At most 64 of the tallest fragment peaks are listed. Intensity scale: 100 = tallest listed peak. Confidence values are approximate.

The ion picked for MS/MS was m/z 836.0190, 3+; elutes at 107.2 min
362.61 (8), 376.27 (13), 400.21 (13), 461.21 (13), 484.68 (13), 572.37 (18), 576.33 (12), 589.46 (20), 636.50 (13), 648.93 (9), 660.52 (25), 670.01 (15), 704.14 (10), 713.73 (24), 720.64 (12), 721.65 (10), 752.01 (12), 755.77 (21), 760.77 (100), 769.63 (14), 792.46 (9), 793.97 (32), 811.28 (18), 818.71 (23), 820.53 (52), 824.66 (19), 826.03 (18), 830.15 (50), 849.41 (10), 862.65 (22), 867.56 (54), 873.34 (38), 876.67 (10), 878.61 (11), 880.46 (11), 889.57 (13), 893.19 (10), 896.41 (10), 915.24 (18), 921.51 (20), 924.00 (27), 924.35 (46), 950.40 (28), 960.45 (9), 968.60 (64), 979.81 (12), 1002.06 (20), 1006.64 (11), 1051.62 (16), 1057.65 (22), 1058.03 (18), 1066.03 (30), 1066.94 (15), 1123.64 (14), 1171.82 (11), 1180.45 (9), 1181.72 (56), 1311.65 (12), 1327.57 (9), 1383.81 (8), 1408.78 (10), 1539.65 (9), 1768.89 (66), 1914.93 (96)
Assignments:
376.27 → y3+
867.56 → y7+
968.60 → y8+
648.93 → y11++
1383.81 → y12+
873.34 → y15++
924.35 → y16++
589.46 → b5+
660.52 → b6+
921.51 → b8+
1123.64 → b10+
670.01 → b12++
713.73 → b13++
820.53 → b15++
1002.06 → b18++
1066.03 → b19++
915.24 → y16-H2O++
572.37 → b5-NH3+
1768.89 → b16-H2O+
1171.82 → b21-H2O++
830.15 → precursor-H2O+++
Peptide matches:
#1 VQFDVATC[Carbamidomethyl]SDSQSITFESQNDK | 99%
Mods: carbamidomethylation on C8
Formula: C104H160N28O42S
Precursor mass error: -24.5 ppm
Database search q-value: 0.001

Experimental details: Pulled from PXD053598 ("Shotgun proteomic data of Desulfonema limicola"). Taxonomy: Desulfonema limicola str. Jadebusen. Digest: trypsin. Acquired on Bruker Daltonics amaZon series. Fragment m/z values are accurate only to about 0.5.